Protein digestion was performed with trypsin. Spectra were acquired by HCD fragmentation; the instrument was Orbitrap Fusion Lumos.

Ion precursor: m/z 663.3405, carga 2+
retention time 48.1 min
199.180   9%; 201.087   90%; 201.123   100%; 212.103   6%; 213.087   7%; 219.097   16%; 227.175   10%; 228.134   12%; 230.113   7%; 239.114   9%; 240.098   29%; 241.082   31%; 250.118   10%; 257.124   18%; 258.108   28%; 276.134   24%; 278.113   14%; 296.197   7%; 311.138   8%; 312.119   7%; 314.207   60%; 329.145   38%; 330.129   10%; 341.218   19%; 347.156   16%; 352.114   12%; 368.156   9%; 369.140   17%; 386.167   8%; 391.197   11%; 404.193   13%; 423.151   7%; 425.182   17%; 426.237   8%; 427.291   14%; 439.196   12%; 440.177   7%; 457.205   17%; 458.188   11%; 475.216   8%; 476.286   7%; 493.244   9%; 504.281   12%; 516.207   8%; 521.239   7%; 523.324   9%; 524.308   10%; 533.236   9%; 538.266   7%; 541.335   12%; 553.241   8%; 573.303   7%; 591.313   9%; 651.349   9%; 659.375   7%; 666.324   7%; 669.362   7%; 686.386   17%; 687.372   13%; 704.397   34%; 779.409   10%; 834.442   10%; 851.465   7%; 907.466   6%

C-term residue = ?
Alanine, symbol A.

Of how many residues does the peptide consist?
11 amino acid residues.

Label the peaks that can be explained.
y2 at 219.097; y3 at 347.156; y4 at 475.216; b2 at 201.123; b3 at 314.207; b4 at 427.291; b5 at 541.335; b6 at 704.397; b7 at 851.465; y2-H2O at 201.087; y3-H2O at 329.145; y3-NH3 at 330.129; y4-H2O at 457.205; y4-NH3 at 458.188; b3-H2O at 296.197; b5-H2O at 523.324; b5-NH3 at 524.308; b6-H2O at 686.386; b6-NH3 at 687.372; b7-NH3 at 834.442; int LL-CO at 199.180; int LL at 227.175; int LN at 228.134; int QE-CO at 230.113; int QE-H2O at 240.098; int NY-CO at 250.118; int QQ at 257.124; int QE at 258.108; int FQ at 276.134; int NY at 278.113; int YF at 311.138; int LLN at 341.218; int QQE-H2O at 368.156; int QQE at 386.167; int LNY at 391.197; int FQQ at 404.193; int NYF at 425.182; int YFQ at 439.196; int LLNY at 504.281; int FQQE at 533.236; int LNYF at 538.266; int NYFQ at 553.241

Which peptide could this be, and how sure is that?
  TVLLNYFQQEA	0.99

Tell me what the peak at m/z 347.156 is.
The peak at m/z 347.156 belongs to y3, i.e. the last 3 residues (QEA), charge 1+.

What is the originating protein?
40S ribosomal protein S12 (CTHT_0070080, G0SHH9, Chaetomium thermophilum), residues 134 to 144.